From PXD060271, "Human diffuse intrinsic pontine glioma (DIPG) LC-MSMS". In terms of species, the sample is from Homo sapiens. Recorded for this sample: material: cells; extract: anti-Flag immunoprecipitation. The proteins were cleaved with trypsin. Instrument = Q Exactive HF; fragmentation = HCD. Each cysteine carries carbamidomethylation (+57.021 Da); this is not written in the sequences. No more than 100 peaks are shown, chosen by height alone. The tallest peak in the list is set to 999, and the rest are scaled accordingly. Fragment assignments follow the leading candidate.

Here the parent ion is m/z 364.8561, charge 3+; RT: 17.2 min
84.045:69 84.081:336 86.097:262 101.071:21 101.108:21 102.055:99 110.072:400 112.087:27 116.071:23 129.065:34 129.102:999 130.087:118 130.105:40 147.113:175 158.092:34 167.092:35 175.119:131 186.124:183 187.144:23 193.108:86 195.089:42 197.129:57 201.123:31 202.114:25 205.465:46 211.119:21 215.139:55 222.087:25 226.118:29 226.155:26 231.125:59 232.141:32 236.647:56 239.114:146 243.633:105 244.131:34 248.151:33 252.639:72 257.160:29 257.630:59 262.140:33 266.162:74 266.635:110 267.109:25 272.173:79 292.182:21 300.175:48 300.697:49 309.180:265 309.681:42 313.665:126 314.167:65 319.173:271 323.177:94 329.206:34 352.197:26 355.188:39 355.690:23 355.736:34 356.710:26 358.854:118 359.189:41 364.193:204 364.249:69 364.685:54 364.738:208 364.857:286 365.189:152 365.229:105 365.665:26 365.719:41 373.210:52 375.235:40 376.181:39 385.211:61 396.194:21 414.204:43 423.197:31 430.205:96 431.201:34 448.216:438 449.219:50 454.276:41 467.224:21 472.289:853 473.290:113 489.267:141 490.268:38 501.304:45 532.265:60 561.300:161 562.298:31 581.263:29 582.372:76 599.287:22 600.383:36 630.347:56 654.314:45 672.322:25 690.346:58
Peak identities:
ion	m/z
immonium E-H2O	84.045
immonium K-NH3	84.081
immonium L/I	86.097
immonium K	101.108
immonium E	102.055
immonium H	110.072
immonium R-NH3	112.087
y1-NH3	158.092
y1	175.119
b3-H2O++	193.108
b3++	202.114
y2	232.141
b2-H2O	248.151
b4-H2O++	257.630
b2	266.162
b4++	266.635
y3	319.173
b5++	323.177
parent-H2O+++	358.854
parent-H2O+++ iso1	359.189
parent+++	364.857
parent+++ iso1	365.189
b3-H2O	385.211
y7++	414.204
y4-H2O	430.205
y4	448.216
y4 iso1	449.219
b4	532.265
y5	561.300
y5 iso1	562.298
y6	690.346
Top hit: HKHEIESGR
Estimated confidence: very strong, 99%
Modifications: none; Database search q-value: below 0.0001; Protein match: GTP-binding protein 1 (GTPBP1, O00178); Location: 199-207; Protein's organism: Homo sapiens; Residues whose order the peaks leave open: H1-K2